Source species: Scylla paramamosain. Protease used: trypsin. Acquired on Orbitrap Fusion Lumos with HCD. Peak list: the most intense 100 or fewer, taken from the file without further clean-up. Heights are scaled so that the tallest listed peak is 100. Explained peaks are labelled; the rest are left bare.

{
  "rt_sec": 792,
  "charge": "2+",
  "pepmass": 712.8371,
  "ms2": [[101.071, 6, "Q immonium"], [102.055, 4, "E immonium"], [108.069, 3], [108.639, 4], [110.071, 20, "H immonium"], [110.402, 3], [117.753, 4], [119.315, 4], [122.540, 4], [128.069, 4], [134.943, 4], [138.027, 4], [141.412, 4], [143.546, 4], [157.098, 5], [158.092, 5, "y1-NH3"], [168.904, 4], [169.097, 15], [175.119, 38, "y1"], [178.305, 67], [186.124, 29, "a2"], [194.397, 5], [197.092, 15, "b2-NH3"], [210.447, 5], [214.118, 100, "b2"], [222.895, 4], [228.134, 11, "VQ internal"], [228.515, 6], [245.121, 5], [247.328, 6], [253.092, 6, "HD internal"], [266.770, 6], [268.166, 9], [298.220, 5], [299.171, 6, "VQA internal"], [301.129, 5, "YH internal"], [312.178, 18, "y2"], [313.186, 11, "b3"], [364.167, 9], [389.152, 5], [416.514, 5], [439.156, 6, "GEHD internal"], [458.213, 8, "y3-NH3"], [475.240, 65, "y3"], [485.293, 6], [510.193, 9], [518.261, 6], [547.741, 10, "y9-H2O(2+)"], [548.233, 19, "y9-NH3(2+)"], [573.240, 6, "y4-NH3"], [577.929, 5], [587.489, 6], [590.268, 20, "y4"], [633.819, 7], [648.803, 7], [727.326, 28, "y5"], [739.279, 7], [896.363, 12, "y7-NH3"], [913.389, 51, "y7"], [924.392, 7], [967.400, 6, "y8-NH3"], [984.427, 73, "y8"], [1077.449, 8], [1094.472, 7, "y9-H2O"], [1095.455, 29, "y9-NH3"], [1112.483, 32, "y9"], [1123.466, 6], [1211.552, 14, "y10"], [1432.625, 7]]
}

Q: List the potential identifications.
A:
1. VNVQAGEHDYHR | 99%

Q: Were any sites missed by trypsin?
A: Missed sites: 0.